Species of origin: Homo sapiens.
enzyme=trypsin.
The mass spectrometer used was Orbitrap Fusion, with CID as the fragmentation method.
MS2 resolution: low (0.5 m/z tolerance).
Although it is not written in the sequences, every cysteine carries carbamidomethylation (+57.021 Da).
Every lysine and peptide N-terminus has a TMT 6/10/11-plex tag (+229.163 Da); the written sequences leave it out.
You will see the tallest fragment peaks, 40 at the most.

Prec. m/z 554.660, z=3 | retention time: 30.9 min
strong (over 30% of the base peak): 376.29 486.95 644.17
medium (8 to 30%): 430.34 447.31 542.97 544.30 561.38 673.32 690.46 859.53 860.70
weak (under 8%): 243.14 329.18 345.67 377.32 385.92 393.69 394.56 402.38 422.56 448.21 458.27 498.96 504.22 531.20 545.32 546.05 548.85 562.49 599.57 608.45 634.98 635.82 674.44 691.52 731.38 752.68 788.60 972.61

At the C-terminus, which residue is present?
Lysine [K].

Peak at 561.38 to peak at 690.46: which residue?
They sit 129.08 apart, and that matches glutamate (E) (residue mass 129.04).

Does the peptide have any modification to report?
The answer is no.

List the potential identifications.
VAMLSGALENAK (high)

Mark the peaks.
644.17 (b11^2), 486.95 (b8^2), 376.29 (y1), 430.34 (b7^2 or y2-17), 859.53 (b7), 561.38 (y3), 673.32 (y4-17), 447.31 (y2), 690.46 (y4), 860.70 (b7 iso1), 544.30 (y3-17), 972.61 (b8), 608.45 (b10^2), 377.32 (y1 iso1), 674.44 (y4-17 iso1), 788.60 (b6), 731.38 (b5), 402.38 (y5^2), 385.92 (b6-18^2), 562.49 (y3 iso1), 634.98 (b11-18^2), 329.18 (b1), 448.21 (y2 iso1), 691.52 (y4 iso1), 531.20 (b3), 545.32 (y3-17 iso1)